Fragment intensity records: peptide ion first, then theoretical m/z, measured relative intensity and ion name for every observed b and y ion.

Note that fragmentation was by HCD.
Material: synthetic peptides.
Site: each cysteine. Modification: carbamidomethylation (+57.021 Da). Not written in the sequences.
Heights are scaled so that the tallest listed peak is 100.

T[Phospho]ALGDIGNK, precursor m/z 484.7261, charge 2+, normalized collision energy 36
147.11 <23%> [y1]
253.06 <2%> [b2]
261.16 <21%> [y2]
318.18 <43%> [y3]
358.70 <3%> [y7++]
394.22 <2%> [y8++]
431.26 <57%> [y4]
546.29 <12%> [y5]
603.31 <100%> [y6]
716.39 <39%> [y7]
787.43 <24%> [y8]

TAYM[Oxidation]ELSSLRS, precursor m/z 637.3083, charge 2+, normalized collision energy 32
173.09 <22%> [b2]
262.15 <11%> [y2]
336.16 <20%> [b3]
375.24 <12%> [y3]
462.27 <39%> [y4]
469.73 <7%> [y8++]
483.19 <10%> [b4]
549.30 <66%> [y5]
551.27 <26%> [y9++]
612.23 <8%> [b5]
662.38 <49%> [y6]
791.43 <100%> [y7]
938.46 <45%> [y8]
1101.52 <19%> [y9]

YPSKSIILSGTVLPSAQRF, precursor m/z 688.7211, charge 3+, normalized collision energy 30
166.09 <4%> [y1]
261.12 <1%> [b2]
322.19 <1%> [y2]
353.19 <25%> [y6++]
409.73 <5%> [y7++]
450.25 <2%> [y3]
476.25 <1%> [b4]
495.29 <2%> [b9++]
521.28 <3%> [y4]
523.80 <1%> [b10++]
574.32 <4%> [b11++]
608.32 <10%> [y5]
623.86 <1%> [b12++]
676.37 <3%> [b6]
705.37 <100%> [y6]
789.45 <6%> [b7]
818.45 <23%> [y7]
902.53 <6%> [b8]
917.52 <5%> [y8]
989.57 <2%> [b9]
1018.57 <1%> [y9]
1046.59 <2%> [b10]
1075.59 <2%> [y10]
1147.64 <5%> [b11]
1162.62 <2%> [y11]
1246.70 <4%> [b12]
1359.79 <2%> [b13]

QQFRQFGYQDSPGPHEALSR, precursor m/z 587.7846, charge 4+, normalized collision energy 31
175.12 <4%> [y1]
257.12 <3%> [b2]
262.15 <4%> [y2]
321.84 <3%> [y9+++]
356.69 <6%> [y6++]
375.24 <4%> [y3]
405.22 <17%> [y7++]
433.73 <13%> [y8++]
446.27 <13%> [y4]
446.72 <1%> [b7++]
482.25 <57%> [y9++]
486.23 <1%> [y13+++]
525.77 <42%> [y10++]
560.29 <8%> [b4]
575.31 <23%> [y5]
583.28 <100%> [y11++]
647.31 <10%> [y12++]
648.98 <4%> [y17+++]
688.35 <2%> [b5]
698.00 <21%> [y18+++]
712.37 <9%> [y6]
728.84 <6%> [y13++]
740.69 <4%> [y19+++]
757.36 <6%> [y14++]
809.43 <9%> [y7]
866.45 <12%> [y8]
892.44 <4%> [b7]
963.50 <16%> [y9]
1050.53 <3%> [y10]
1055.51 <2%> [b8]
1165.56 <3%> [y11]

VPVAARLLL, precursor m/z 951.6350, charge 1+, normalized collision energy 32
197.13 <17%> [b2]
367.23 <23%> [b4]
438.27 <28%> [b5]
594.37 <100%> [b6]
707.46 <32%> [b7]
820.54 <45%> [b8]

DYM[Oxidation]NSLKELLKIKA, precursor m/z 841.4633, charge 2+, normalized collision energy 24
218.15 <43%> [y2]
331.23 <20%> [y3]
426.13 <4%> [b3]
459.33 <11%> [y4]
540.18 <3%> [b4]
572.41 <4%> [y5]
627.21 <5%> [b5]
676.35 <9%> [b11++]
685.50 <4%> [y6]
702.42 <7%> [y12++]
732.89 <40%> [b12++]
783.95 <28%> [y13++]
796.94 <100%> [b13++]
814.54 <3%> [y7]
942.63 <5%> [y8]
997.43 <3%> [b8]
1223.60 <12%> [b10]
1464.78 <3%> [b12]

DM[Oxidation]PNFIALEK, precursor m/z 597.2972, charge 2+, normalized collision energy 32
147.11 <7%> [y1]
263.07 <22%> [b2]
276.16 <7%> [y2]
389.24 <6%> [y3]
460.28 <19%> [y4]
466.27 <28%> [y8++]
573.36 <9%> [y5]
720.43 <14%> [y6]
834.47 <12%> [y7]
931.52 <100%> [y8]

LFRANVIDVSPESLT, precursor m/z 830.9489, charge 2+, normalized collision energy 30
120.07 <3%> [y1]
233.15 <9%> [y2]
320.18 <4%> [y3]
417.26 <4%> [b3]
465.26 <11%> [b8++]
488.30 <2%> [b4]
514.80 <6%> [b9++]
546.28 <48%> [y5]
558.31 <10%> [b10++]
602.34 <4%> [b5]
606.84 <3%> [b11++]
633.31 <18%> [y6]
671.36 <3%> [b12++]
701.41 <15%> [b6]
714.88 <3%> [b13++]
814.49 <29%> [b7]
929.52 <63%> [b8]
1028.59 <52%> [b9]
1115.62 <100%> [b10]
1341.72 <14%> [b12]
1400.74 <2%> [y13]
1428.75 <9%> [b13]

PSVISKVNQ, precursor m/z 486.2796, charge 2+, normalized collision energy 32
147.08 <60%> [y1]
185.09 <100%> [b2]
261.12 <31%> [y2]
284.16 <52%> [b3]
360.19 <11%> [y3]
397.24 <14%> [b4]
484.28 <5%> [b5]
488.28 <23%> [y4]
575.31 <83%> [y5]
612.37 <7%> [b6]
688.40 <78%> [y6]
711.44 <8%> [b7]
787.47 <45%> [y7]
825.48 <5%> [b8]
874.50 <64%> [y8]

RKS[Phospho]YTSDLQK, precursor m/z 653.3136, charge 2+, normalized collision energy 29
147.11 <73%> [y1]
275.17 <34%> [y2]
285.20 <58%> [b2]
388.26 <100%> [y3]
459.69 <18%> [b7++]
503.28 <13%> [y4]
516.23 <11%> [b8++]
580.26 <43%> [b9++]
590.31 <13%> [y5]
691.36 <12%> [y6]
716.31 <5%> [b5]
854.43 <42%> [y7]
918.37 <70%> [b7]
1021.42 <22%> [y8]
1031.46 <44%> [b8]
1159.51 <42%> [b9]